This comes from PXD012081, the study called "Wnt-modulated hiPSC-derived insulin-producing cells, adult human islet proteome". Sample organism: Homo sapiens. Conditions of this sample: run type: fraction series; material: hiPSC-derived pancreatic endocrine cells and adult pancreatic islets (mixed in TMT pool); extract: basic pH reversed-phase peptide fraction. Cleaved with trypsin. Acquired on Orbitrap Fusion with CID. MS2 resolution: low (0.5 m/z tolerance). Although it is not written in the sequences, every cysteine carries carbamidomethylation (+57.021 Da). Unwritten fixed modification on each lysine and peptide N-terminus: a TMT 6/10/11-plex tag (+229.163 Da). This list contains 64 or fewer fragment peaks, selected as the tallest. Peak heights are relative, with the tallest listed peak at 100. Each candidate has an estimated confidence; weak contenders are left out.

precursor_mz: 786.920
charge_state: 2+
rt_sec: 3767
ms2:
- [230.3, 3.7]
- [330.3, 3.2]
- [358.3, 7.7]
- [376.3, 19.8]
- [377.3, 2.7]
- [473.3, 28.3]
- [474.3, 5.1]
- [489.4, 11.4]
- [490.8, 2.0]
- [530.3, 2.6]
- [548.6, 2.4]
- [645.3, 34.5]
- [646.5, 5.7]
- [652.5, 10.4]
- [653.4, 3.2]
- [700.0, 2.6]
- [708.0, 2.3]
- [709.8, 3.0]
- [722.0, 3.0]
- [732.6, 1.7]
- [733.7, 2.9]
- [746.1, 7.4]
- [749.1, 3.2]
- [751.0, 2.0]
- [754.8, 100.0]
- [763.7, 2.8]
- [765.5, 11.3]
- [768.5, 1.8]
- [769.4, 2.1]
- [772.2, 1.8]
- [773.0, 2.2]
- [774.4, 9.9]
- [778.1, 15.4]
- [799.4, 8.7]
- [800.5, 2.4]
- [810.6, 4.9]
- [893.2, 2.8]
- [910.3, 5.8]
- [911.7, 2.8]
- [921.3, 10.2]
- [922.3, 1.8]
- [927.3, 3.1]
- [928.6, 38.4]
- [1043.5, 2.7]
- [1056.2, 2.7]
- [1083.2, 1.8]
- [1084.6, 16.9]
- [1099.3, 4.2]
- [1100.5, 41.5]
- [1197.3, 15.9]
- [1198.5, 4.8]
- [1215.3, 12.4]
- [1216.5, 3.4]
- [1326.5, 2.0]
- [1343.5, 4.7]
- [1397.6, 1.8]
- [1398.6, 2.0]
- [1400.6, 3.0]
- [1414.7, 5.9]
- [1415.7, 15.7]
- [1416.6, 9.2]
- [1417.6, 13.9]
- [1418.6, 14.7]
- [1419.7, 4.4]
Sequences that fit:
#1 QDGDQ[Deamidated]FYIK, probability 98%
Molecular formula: C66[13C]8H111N13[15N]2O22 | Theoretical neutral mass: 1571.8237 Da | Bond coverage: 8 of 8 | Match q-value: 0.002 | Protein's organism: Homo sapiens | Residues the ladder does not order: none
Peak annotations: 1100.5 -> y_7; 928.6 -> y_5; 645.3 -> b_4; 473.3 -> b_2; 376.3 -> y_1; 1084.6 -> b_7; 778.1 -> prec-H2O^2; 1215.3 -> y_8; 489.4 -> y_2; 652.5 -> y_3; 921.3 -> b_6; 774.4 -> b_5; 799.4 -> y_4; 474.3 -> b_2 M+1; 1216.5 -> y_8 M+1; 653.4 -> y_3 M+1; 330.3 -> a_1; 911.7 -> y_5-NH3; 377.3 -> y_1 M+1; 1043.5 -> y_6; 530.3 -> b_3; 800.5 -> y_4 M+1; 922.3 -> b_6 M+1